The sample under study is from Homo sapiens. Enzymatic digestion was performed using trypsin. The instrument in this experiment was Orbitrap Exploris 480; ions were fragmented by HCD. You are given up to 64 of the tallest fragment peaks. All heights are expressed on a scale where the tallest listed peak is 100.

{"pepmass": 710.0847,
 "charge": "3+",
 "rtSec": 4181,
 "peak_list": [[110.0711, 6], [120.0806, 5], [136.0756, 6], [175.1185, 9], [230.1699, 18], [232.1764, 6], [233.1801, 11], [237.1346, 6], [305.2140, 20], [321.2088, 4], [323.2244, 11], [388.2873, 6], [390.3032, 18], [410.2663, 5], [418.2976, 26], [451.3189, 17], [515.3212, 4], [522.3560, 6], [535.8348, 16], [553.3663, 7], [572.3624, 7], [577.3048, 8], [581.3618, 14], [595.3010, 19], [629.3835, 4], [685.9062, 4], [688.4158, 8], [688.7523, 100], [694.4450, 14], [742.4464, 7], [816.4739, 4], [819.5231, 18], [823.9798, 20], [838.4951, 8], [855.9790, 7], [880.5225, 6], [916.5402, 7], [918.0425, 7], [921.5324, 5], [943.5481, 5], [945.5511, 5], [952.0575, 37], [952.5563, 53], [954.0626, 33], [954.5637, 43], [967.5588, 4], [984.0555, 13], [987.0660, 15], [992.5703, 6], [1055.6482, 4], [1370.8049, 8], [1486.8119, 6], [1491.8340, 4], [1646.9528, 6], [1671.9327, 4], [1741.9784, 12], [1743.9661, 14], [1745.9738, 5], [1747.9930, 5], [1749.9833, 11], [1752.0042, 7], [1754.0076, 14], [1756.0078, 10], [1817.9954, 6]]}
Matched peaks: 451.3189 (y1), 522.3560 (y2), 819.5231 (y5), 410.2663 (y5^2+), 572.3624 (y8^2+), 855.9790 (y13^2+), 418.2976 (b1), 581.3618 (b2), 694.4450 (b3), 838.4951 (b5), 1055.6482 (y7-NH3), 1370.8049 (y11-CH4SO), 1646.9528 (y13-CH4SO), 823.9798 (y13-CH4SO^2+), 921.5324 (b6-CH4SO), 992.5703 (b7-CH4SO), 390.3032 (a1), 553.3663 (a2), 688.7523 (precursor-CH4SO^3+), 136.0756 (imm. Y), 305.2140 (intact tag)
Top candidate: [TMTpro]-IYISGM[Oxidation]APRPSLAK[TMTpro]
Est. probability: 99%
Molecular formula: C84[13C]14H164N20[15N]4O25S
Calculated mass: 2127.2371 Da
Share of listed intensity explained: 40%
Cleavages seen: 8 of 13
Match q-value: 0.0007
Protein: Vitronectin (VTN, P04004)
Order taken from the database: S4-G5, A7-R9, P10-L12